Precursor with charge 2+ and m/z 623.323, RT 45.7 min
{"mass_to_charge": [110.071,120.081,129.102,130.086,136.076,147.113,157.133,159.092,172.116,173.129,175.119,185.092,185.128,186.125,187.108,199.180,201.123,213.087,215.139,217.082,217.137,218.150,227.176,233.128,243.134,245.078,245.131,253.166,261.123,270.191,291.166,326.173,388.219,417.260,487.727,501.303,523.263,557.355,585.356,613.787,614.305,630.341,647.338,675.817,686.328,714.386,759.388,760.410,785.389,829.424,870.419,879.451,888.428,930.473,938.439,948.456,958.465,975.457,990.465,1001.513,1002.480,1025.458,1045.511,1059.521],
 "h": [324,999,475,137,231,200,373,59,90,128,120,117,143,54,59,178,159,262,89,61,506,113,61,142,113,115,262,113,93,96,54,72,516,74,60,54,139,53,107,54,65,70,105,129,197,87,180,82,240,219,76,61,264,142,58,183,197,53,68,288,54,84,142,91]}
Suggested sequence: MLLEEEIPSGK (very high)
PTMs: none | Calculated mass: 1244.6322 Da | Cleavages seen: 8 of 10 | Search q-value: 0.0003 | Measured neutral mass: 1244.631 Da
Marked peaks: 147.113 y_1 +K | 291.166 y_3 +SG | 388.219 y_4 +P | 501.303 y_5 +I | 630.341 y_6 +E | 759.388 y_7 +E | 888.428 y_8 +E | 1001.513 y_9 +L | 245.131 b_2 +ML | 129.102 y_1-18 | 130.086 y_1-17 | 186.125 y_2-18 | 187.108 y_2-17 | 870.419 y_8-18 | 217.137 a_2

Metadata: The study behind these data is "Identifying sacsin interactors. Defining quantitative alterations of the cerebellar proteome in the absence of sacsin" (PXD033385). The study covers Homo sapiens and Mus musculus. The sample: strain: C57BL/6; material: cerebellum; genotype: Sacs knockout; extract: whole tissue lysate (8 M urea); method: Orbitrap Exploris 480. Digestion protease: trypsin. Peptides were fragmented with HCD.